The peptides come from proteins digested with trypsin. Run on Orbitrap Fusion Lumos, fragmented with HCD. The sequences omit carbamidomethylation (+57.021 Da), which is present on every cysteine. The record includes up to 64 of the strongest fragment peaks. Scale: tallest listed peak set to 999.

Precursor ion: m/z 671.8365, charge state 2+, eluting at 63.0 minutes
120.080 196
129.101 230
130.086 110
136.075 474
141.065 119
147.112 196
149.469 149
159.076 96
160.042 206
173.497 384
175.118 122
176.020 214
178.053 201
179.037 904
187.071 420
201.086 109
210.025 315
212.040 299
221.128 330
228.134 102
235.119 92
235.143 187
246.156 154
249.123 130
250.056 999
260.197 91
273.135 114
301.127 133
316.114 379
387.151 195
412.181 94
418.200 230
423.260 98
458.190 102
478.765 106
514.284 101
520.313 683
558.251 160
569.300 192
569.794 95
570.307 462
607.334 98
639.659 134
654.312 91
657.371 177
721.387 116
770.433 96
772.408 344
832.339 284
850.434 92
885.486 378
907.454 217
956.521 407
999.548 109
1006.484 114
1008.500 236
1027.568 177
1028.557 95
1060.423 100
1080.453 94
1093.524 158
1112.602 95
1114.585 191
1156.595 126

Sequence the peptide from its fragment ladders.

Precursor m/z = 671.8365, charge = 2+, neutral mass = 1341.658 Da.

y series, C-terminal end first, starting from the mass of water plus a proton (19.018):
y1 147.112: +128.094 = K
y2 260.197: +113.085 = L/I
y3 423.260: +163.063 = Y
y4 520.313: +97.053 = P
y5 657.371: +137.058 = H
y6 772.408: +115.037 = D
y7 885.486: +113.078 = L/I
y8 956.521: +71.035 = A
y9 1027.568: +71.047 = A
y10 1156.595: +129.027 = E
The gap from the last y ion to the whole peptide (MH+) is 186.07, which corresponds to possibly W, or A + D, or E + G (order not shown)

b ladder from the N-terminus, baseline proton = 1.007:
b ion 187.071: +186.064 = possibly W, or A + D, or E + G (order not shown)
b ion 316.114: +129.043 = E
b ion 387.151: +71.037 = A
b ion 458.190: +71.039 = A

Putting the steps together: [gap 186.064]EAALDHPYLK. This is not a full sequence. L is written for L/I.

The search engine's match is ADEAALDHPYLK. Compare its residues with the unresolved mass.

186.064 = AD (calculated 186.064)
Total: 1341.656 Da calculated, 1341.658 Da from the precursor.

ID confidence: confident, 99%
Interpreted peaks: 129.101: y(1)-H2O; 130.086: y(1)-NH3; 136.075: immonium Y; 147.112: y(1); 159.076: a(2); 187.071: b(2); 260.197: y(2); 316.114: b(3); 387.151: b(4); 412.181: b(8)++; 423.260: y(3); 458.190: b(5); 478.765: y(8)++; 514.284: y(9)++; 520.313: y(4); 569.794: y(10)-H2O++; 657.371: y(5); 772.408: y(6); 885.486: y(7); 956.521: y(8); 1027.568: y(9); 1156.595: y(10)
Likely also present: DGYTGENSPLYK (2+), giving 721.387: y(6); 850.434: y(7); 907.454: y(8); 1008.500: y(9)